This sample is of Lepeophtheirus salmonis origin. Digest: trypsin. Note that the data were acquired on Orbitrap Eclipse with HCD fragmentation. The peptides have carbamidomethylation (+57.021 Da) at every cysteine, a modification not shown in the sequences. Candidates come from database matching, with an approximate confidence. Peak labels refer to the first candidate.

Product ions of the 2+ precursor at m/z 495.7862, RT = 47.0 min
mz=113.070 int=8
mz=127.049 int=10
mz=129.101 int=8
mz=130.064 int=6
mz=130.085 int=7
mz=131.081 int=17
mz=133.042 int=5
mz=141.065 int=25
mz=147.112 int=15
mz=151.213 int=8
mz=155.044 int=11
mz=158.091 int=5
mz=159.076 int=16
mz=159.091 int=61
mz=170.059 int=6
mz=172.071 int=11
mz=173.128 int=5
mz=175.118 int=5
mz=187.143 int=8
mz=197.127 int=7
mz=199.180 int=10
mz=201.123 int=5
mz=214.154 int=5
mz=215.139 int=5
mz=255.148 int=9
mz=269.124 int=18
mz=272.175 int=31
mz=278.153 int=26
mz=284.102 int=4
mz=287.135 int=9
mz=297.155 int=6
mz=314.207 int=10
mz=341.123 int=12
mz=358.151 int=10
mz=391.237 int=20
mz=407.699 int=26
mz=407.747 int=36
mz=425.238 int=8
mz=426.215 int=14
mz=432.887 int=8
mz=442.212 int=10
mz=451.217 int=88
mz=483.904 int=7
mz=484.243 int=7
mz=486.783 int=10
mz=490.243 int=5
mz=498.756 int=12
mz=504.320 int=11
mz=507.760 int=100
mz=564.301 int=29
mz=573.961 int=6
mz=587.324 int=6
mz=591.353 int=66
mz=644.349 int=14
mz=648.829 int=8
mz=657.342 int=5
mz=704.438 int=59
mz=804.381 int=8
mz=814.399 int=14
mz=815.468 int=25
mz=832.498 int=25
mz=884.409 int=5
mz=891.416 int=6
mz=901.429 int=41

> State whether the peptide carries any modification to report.
No, nothing to report.

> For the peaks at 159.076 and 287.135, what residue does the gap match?
The spacing comes out at 128.059. That corresponds to glutamine (Q), residue mass 128.059.

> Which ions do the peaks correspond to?
- 147.112: y1
- 278.153: y2
- 391.237: y3
- 504.320: y4
- 591.353: y5
- 704.438: y6
- 832.498: y7
- 159.076: b2
- 287.135: b3
- 129.101: y1-H2O
- 130.085: y1-NH3
- 815.468: y7-NH3
- 407.747: y7-H2O(2+)
- 141.065: b2-H2O
- 269.124: b3-H2O
- 131.081: a2
- 486.783: parent-H2O(2+)
- 314.207: internal ISL

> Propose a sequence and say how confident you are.
GTQISLLMK - near certain, 99%

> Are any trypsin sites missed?
None were missed.

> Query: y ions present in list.
y1, y2, y3, y4, y5, y6 and y7.

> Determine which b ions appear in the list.
b2 and b3.

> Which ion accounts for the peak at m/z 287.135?
m/z 287.135: b3, the first 3 residues (GTQ), charge 1+.